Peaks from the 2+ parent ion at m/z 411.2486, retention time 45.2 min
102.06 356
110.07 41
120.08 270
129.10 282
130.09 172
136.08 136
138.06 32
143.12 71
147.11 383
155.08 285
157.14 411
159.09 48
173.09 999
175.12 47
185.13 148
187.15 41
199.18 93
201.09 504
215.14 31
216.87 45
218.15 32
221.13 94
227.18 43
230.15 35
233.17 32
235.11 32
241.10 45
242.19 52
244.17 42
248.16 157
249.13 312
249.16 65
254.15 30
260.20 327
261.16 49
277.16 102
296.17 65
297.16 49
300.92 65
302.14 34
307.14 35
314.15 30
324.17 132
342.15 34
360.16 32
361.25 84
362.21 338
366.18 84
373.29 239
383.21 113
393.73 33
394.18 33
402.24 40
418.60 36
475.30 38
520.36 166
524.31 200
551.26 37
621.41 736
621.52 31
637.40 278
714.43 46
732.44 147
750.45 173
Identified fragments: 102.06 E immonium, 120.08 F immonium, 129.10 y1-H2O, 130.09 y1-NH3, 147.11 y1, 173.09 a2, 199.18 internal-LL-CO, 201.09 b2, 221.13 internal-TF-CO, 227.18 internal-LL, 233.17 internal-FL-CO, 242.19 y2-H2O, 249.13 internal-TF, 260.20 y2, 261.16 internal-FL, 302.14 b3, 362.21 internal-TFL, 373.29 y3, 402.24 p-H2O++, 475.30 internal-TFLL, 520.36 y4, 621.41 y5, 732.44 y6-H2O, 750.45 y6
First choice: AETFLLK
Conf.: 99%
Mods: none
Chemical formula: C39H64N8O11
Monoisotopic mass: 820.4695 Da
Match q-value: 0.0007
Species: Carnobacterium maltaromaticum
Measured neutral mass: 820.483 Da

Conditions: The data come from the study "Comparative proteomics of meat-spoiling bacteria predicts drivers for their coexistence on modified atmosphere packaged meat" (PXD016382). The digesting enzyme was trypsin. Spectra from Q Exactive HF-X, fragmentation method HCD.